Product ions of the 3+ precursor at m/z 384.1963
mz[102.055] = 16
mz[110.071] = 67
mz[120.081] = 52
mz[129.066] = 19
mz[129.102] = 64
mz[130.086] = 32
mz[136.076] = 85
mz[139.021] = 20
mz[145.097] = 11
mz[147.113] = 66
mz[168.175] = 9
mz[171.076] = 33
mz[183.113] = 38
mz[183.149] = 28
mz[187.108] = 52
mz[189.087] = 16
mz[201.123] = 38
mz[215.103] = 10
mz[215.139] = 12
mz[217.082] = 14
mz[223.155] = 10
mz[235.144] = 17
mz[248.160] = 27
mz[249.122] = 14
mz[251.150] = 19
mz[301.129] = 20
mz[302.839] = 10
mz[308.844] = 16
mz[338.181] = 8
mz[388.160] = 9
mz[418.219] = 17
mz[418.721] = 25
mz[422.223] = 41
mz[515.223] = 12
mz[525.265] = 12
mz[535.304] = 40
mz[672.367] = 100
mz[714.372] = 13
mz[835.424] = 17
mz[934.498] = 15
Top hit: TDVYHISSTK
Posterior probability: 99%
Not ruled out: -
Calculated mass: 1149.5666 Da
Matched intensity: 73%
Protein's organism: Danio rerio
Measured neutral mass: 1149.567 Da
Residues whose order the peaks leave open: none
Marked peaks: 110.07 is imm. H; 129.10 is y1-H2O; 130.09 is y1-NH3; 136.08 is imm. Y; 147.11 is y1; 183.11 is int(IS-H2O); 187.11 is int(DV-CO); 189.09 is a2; 201.12 is int(IS); 215.10 is int(DV); 217.08 is b2; 223.16 is int(HI-CO); 248.16 is y2; 251.15 is int(HI); 301.13 is int(YH); 338.18 is int(HIS); 418.22 is y7 2+; 422.22 is y4; 515.22 is int(DVYH); 525.27 is y9 2+; 535.30 is y5; 672.37 is y6; 835.42 is y7; 934.50 is y8

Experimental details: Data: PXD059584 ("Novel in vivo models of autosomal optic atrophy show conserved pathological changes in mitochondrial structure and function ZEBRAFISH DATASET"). The sample derives from Danio rerio. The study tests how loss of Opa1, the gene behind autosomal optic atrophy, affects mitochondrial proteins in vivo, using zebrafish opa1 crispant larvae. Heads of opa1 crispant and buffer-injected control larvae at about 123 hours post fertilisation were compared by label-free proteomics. Recorded for this sample: material: larval heads. Cleavage enzyme: trypsin. Data were collected on Q Exactive. The peak lists were processed by MaxQuant, which moves fragments of known charge to their 1+ m/z.